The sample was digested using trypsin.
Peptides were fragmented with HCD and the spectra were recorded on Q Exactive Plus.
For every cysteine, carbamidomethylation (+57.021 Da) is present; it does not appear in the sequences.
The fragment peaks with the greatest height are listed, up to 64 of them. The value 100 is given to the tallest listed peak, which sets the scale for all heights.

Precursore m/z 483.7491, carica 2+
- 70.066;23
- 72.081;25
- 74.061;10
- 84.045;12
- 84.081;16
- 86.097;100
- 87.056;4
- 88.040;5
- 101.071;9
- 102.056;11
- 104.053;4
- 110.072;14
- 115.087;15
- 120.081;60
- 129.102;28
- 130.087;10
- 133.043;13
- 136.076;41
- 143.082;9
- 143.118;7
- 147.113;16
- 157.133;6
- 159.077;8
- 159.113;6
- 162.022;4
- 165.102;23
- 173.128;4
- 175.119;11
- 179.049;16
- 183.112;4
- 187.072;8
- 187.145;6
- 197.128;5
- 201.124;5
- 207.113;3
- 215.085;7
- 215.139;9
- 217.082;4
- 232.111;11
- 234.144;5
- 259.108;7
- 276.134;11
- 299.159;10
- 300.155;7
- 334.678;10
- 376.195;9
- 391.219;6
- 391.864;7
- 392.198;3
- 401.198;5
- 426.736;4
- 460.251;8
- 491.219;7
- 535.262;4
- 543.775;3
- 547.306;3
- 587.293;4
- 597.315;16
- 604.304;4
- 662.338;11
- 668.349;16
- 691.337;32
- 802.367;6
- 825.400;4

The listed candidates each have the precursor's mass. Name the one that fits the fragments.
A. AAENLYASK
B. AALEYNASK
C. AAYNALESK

C = AAYNALESK. Count the b and y ions that match: 3 for A, 3 for B and 6 for C.

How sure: 99%
Labelled peaks: 84.045 imm. E-H2O, 84.081 imm. K-NH3, 86.097 imm. L/I, 87.056 imm. N, 102.056 imm. E, 115.087 a2, 129.102 y1-H2O, 130.087 y1-NH3, 136.076 imm. Y, 143.082 b2, 147.113 y1, 234.144 y2, 491.219 b5, 547.306 y5, 587.293 b6-NH3, 604.304 b6, 802.367 b8-H2O